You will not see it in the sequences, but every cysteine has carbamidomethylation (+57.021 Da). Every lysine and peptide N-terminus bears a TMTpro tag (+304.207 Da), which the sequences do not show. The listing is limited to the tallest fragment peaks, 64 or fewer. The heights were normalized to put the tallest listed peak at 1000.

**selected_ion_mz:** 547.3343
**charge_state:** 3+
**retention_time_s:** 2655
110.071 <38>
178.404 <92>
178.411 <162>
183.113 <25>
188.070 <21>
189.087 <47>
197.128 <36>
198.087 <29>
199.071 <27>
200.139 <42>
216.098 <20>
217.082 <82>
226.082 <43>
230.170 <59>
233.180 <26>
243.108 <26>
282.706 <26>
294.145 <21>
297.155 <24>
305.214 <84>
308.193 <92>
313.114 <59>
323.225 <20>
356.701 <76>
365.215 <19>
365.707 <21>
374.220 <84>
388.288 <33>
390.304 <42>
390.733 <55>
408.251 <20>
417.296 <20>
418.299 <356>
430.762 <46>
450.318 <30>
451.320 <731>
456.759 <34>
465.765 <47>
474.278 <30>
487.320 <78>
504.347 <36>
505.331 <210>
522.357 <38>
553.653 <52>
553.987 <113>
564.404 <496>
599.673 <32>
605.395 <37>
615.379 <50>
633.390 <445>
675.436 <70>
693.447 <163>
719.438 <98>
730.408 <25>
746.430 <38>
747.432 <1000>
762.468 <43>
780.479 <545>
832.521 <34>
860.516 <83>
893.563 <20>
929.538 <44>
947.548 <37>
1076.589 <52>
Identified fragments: 451.320 = y1; 564.404 = y2; 282.706 = y2^2+; 693.447 = y3; 780.479 = y4; 893.563 = y5; 418.299 = b1; 505.331 = b2; 633.390 = b3; 747.432 = b4; 860.516 = b5; 947.548 = b6; 1076.589 = b7; 675.436 = y3-H2O; 762.468 = y4-H2O; 487.320 = b2-H2O; 615.379 = b3-H2O; 730.408 = b4-NH3; 929.538 = b6-H2O; 390.304 = a1; 605.395 = a3; 719.438 = a4; 832.521 = a5; 189.087 = internal-SE-CO; 198.087 = internal-SQ-H2O; 199.071 = internal-SE-H2O; 216.098 = internal-SQ; 217.082 = internal-SE; 243.108 = internal-QN; 305.214 = tag ion
Possible identities:
  LSQNISELK	99%
Molecular formula: C60[13C]14H128N14[15N]4O22; Theoretical neutral mass: 1638.9802 Da; Mass error: +0.6 ppm; Intensity explained: 76%; Organism: Homo sapiens

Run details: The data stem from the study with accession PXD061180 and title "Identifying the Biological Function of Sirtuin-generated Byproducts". The sample derives from Homo sapiens. Recorded for this sample: strain: HCT116; material: cell lysate; extract: soluble fraction after 48-58 °C heat gradient; multiplexed treatments: water control, O-acetyl-ADP-ribose, ADP-ribose, nicotinamide, NAD, AMP (1 mM each). The protein sample was treated with trypsin for digestion. Acquisition details: instrument Orbitrap Fusion Lumos, fragmentation HCD.